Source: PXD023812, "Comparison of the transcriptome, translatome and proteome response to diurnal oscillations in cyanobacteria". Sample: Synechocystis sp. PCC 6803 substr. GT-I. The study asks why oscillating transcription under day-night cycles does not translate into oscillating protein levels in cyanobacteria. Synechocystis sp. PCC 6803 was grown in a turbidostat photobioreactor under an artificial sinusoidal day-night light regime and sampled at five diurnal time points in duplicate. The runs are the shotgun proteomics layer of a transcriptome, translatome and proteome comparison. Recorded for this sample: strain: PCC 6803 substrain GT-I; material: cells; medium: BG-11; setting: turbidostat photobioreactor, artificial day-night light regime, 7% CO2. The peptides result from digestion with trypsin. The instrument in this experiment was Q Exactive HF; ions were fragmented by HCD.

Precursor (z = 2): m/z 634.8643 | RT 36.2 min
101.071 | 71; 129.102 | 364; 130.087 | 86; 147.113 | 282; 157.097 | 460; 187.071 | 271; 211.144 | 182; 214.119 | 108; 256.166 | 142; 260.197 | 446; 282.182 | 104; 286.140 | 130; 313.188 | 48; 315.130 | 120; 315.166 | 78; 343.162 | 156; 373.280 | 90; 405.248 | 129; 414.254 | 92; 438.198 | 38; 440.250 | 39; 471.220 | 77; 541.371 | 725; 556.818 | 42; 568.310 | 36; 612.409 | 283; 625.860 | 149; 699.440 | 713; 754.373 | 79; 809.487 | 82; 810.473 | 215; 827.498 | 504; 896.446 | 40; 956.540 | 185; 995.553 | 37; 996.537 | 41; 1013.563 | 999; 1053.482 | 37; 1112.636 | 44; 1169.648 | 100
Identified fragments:
147.113 y1 +K
260.197 y2 +L
373.280 y3 +I
541.371 y5 +PA
612.409 y6 +A
699.440 y7 +S
827.498 y8 +Q
414.254 y8(2+)
956.540 y9 +E
1013.563 y10 +G
1112.636 y11 +V
556.818 y11(2+)
1169.648 y12 +G
157.097 b2 +VG
256.166 b3 +V
313.188 b4 +G
896.446 b10
130.087 y1-NH3
809.487 y8-H2O
810.473 y8-NH3
405.248 y8-H2O(2+)
995.553 y10-H2O
996.537 y10-NH3
129.102 a2
625.860 parent-H2O(2+)
187.071 GE internal
214.119 GVG internal
282.182 PAI internal
286.140 VGE internal
315.130 GEQ internal
343.162 GVGE internal
101.071 imm. Q
Best hit: VGVGEQSAPAILK
How sure: 0.99
Runners-up: none close
Modifications: none
Elemental formula: C56H97N15O18
Theoretical neutral mass: 1267.7136 Da
Intensity explained: 93%
Bond coverage: 11 of 12
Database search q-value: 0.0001
From protein: Glycine dehydrogenase (decarboxylating) (gcvP, P74416)
Taxon: Synechocystis sp.
Neutral mass: 1267.714 Da